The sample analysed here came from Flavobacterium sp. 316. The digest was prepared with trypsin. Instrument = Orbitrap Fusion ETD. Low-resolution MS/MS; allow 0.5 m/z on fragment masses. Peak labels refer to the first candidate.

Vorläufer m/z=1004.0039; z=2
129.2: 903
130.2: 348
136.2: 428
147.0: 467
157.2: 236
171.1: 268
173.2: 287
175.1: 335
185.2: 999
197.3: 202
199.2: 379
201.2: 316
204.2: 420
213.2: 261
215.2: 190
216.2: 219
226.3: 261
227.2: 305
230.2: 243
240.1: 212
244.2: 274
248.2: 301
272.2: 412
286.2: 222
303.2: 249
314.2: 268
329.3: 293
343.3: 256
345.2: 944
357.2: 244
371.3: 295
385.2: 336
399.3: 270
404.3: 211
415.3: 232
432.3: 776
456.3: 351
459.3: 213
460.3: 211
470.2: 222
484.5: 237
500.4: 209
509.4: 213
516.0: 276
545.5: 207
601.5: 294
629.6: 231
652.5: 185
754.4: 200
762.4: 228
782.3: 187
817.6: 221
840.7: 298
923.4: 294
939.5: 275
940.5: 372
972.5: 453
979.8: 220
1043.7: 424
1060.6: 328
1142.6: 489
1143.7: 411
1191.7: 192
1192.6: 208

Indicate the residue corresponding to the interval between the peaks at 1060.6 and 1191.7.
The difference is 131.1, which corresponds to methionine (M), residue mass 131.0.

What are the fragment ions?
147.0 y1 | 248.2 y2 | 345.2 y3 | 432.3 y4 | 545.5 y5 | 923.4 y8 | 1060.6 y9 | 1191.7 y10 | 762.4 y13^2+ | 840.7 y15^2+ | 213.2 b2 | 385.2 b4 | 129.2 y1-18 | 230.2 y2-18 | 415.3 y4-17 | 185.2 a2 | 357.2 a4 | 456.3 a5 | 136.2 immonium Y

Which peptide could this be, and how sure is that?
- VIDGVGFQMHNTYLSPTK [0.99]